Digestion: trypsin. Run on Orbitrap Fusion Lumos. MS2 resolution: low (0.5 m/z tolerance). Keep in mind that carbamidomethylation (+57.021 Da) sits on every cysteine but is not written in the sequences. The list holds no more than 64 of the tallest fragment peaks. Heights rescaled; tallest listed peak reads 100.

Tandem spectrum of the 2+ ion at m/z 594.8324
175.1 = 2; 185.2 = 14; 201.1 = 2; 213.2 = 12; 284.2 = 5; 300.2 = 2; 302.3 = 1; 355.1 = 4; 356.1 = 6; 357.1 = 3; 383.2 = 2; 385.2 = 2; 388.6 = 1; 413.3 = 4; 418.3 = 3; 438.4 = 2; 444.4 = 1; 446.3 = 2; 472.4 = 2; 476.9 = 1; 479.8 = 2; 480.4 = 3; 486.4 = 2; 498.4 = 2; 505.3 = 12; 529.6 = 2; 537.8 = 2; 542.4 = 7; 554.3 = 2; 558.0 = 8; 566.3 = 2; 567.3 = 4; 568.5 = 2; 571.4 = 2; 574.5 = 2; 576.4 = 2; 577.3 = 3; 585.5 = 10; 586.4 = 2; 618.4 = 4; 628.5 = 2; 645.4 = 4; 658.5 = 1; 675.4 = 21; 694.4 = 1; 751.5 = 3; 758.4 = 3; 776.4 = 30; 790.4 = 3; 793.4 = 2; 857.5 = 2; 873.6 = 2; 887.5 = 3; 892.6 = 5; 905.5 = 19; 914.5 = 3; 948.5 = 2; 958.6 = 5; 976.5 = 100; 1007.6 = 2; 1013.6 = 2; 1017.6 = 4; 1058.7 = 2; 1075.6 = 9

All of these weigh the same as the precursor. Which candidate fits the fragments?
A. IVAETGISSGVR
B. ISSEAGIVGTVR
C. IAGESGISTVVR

Best fit: A

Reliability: 0.99
Peak labels:
175.1: y1
185.2: a2
213.2: b2
284.2: b3
385.2: a4
413.3: b4
418.3: y4
505.3: y5
571.4: b6
585.5: precursor-H2O 2+
618.4: y6
675.4: y7
758.4: y8-H2O
776.4: y8
905.5: y9
958.6: y10-H2O
976.5: y10
1075.6: y11